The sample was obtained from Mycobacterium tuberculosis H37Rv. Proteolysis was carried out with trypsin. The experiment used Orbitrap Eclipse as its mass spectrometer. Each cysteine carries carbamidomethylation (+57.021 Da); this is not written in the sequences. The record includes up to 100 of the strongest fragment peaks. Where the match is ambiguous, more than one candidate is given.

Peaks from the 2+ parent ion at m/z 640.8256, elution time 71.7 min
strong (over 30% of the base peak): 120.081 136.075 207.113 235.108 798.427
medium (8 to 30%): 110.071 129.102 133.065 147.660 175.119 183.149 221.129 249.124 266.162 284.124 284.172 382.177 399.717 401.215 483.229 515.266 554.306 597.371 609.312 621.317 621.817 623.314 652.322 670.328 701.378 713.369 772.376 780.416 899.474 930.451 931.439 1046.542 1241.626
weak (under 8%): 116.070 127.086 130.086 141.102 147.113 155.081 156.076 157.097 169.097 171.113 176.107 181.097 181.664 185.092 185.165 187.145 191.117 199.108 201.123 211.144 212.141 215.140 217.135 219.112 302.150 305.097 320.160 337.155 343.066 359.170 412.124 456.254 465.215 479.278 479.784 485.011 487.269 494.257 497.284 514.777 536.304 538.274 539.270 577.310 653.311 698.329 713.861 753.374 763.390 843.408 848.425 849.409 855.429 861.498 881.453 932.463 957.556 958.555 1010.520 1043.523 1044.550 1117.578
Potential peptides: {"YAFTPFGGGVHK": "confident"}
Modifications: none | Molecular formula: C62H85N15O15 | Theoretical neutral mass: 1279.6350 Da | Precursor mass error: +1.3 ppm | Intensity explained: 52% | Cleavages seen: 9 of 11 | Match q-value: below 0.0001 | Source protein: Putative cytochrome P450 136 (cyp136, P9WPM7) | Neutral mass: 1279.637 Da
Peaks accounted for:
* 147.113 = y_1
* 284.172 = y_2
* 497.284 = y_5
* 554.306 = y_6
* 701.378 = y_7
* 798.427 = y_8
* 399.717 = y_8²⁺
* 899.474 = y_9
* 1046.542 = y_10
* 1117.578 = y_11
* 235.108 = b_2
* 382.177 = b_3
* 483.229 = b_4
* 129.102 = y_1-H2O
* 130.086 = y_1-NH3
* 266.162 = y_2-H2O
* 514.777 = y_10-H2O²⁺
* 515.266 = y_10-NH3²⁺
* 465.215 = b_4-H2O
* 207.113 = a_2
* 157.097 = int(GV)
* 171.113 = int(TP-CO)
* 181.097 = int(TP-H2O)
* 191.117 = int(AF-CO)
* 199.108 = int(TP)
* 219.112 = int(AF)
* 221.129 = int(FT-CO)
* 249.124 = int(FT)
* 302.150 = int(PFG)
* 320.160 = int(AFT)
* 359.170 = int(PFGG)
* 110.071 = H immonium
* 120.081 = F immonium
* 136.075 = Y immonium